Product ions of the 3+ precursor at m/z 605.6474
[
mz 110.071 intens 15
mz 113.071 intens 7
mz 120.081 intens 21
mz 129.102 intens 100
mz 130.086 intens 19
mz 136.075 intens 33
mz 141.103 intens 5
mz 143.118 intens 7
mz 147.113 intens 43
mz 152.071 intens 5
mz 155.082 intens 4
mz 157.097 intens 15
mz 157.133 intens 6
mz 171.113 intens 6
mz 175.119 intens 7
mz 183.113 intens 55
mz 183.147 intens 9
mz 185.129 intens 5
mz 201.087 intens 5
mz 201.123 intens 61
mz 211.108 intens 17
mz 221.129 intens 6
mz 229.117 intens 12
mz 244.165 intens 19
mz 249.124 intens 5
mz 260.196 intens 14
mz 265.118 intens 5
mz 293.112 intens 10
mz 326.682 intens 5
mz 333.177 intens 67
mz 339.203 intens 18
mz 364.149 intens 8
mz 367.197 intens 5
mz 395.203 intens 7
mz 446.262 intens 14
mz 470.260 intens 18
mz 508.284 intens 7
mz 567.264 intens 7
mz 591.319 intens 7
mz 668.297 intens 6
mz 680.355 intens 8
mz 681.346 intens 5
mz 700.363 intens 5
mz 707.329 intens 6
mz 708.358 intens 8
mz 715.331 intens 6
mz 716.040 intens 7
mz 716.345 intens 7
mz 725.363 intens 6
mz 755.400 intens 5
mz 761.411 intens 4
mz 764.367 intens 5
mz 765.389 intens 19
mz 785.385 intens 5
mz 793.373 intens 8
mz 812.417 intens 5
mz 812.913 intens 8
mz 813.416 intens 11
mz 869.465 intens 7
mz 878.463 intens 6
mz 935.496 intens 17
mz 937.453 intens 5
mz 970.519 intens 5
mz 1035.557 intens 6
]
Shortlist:
1) VSHALAEGLGVIAC[+47.9847]IGEK (high, 85%)
Modifications: trioxidation on C14; Formula: C77H131N21O27S; Error: -2.2 ppm; Backbone bonds with an ion: 10 of 17; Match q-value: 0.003; Protein match: Triosephosphate isomerase (Tpi1, P17751); Taxon: Mus musculus; Residues the ladder does not order: V1-A4, A6-E7, V11-I12, A13-C14, G16-E17
Peak assignments: 147.113 (y1+) | 333.177 (y3+) | 446.262 (y4+) | 668.297 (y6+) | 937.453 (y9+) | 395.203 (b4+) | 508.284 (b5+) | 708.358 (b7+) | 765.389 (b8+) | 878.463 (b9+) | 935.496 (b10+) | 129.102 (y1-H2O+) | 130.086 (y1-NH3+) | 110.071 (imm H)

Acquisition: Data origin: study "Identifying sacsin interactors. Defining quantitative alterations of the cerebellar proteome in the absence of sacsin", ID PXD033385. Organisms in this study: Homo sapiens and Mus musculus. Sample details: strain: C57BL/6; material: cerebellum; genotype: Sacs knockout; extract: whole tissue lysate (8 M urea); method: Orbitrap Exploris 480. The digesting enzyme was trypsin. Fragmentation by HCD.